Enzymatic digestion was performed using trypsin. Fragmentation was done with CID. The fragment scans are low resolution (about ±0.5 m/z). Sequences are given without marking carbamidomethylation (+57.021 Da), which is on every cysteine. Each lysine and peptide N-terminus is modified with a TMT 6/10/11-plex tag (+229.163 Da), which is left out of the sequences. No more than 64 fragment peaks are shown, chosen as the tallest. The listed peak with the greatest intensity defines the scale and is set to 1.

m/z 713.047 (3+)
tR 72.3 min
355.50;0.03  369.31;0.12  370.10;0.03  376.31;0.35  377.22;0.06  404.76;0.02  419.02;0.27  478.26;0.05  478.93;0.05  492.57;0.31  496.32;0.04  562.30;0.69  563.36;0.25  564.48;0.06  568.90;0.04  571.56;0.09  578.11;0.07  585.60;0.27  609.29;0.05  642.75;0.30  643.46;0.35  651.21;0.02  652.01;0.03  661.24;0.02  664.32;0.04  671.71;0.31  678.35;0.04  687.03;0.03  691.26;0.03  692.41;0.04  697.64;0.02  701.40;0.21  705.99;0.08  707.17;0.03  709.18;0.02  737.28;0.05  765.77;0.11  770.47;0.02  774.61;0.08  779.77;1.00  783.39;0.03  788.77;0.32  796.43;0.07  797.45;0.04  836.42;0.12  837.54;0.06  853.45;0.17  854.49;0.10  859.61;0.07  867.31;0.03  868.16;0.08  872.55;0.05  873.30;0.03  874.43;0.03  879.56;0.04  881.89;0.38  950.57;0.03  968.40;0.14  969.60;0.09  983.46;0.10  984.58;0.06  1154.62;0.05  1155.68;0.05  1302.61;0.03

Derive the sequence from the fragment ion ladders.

The precursor appears at m/z 713.047 with charge 3+; its neutral mass is 2136.119 Da.

For the y series, read from the C-terminus and start from water plus a proton (19.018):
y1 376.31: +357.29 = K(+229.16)
y2 562.30: +185.99 = W
y4 796.43: +234.13 = a gap, perhaps A + Y, or F + S, or H + P, or M(+15.99) + S
y5 853.45: +57.02 = G
y6 968.40: +114.95 = D
y7 1154.62: +186.22 = W
Last y -> MH+ (whole peptide): 982.51 = residues left unassigned

The b ions, taken from the N-terminus, build up from a proton (1.007):
b2 496.32: +495.31 = a gap, perhaps E + H, after taking off the terminal +229.16
b3 609.29: +112.97 = L/I
b4 737.28: +127.99 = Q
b5 836.42: +99.14 = V
b6 983.46: +147.04 = F

So far the sequence reads <gap 495.31>LQVFWDG<gap 234.13>WK, with masses in place of the unread parts. Any L could be I.

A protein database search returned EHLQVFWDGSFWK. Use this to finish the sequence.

Gap 495.31 -> [+229.1629]-EH (495.264)
Gap 234.13 -> SF (234.100)
Its calculated mass is 2136.120 Da, and the precursor gives 2136.119.

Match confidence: 99%
Peak identities:
- b4^2, 369.31
- y1, 376.31
- y1 iso1, 377.22
- b5^2, 419.02
- b2-H2O, 478.26
- b6^2, 492.57
- b2, 496.32
- y2, 562.30
- y2 iso1, 563.36
- b7^2, 585.60
- b3, 609.29
- y8^2, 651.21
- b9^2, 671.71
- b4, 737.28
- b11^2, 788.77
- y4, 796.43
- y4 iso1, 797.45
- b5, 836.42
- b5 iso1, 837.54
- y5, 853.45
- y5 iso1, 854.49
- b12^2, 881.89
- y6, 968.40
- y6 iso1, 969.60
- b6, 983.46
- b6 iso1, 984.58
- y7, 1154.62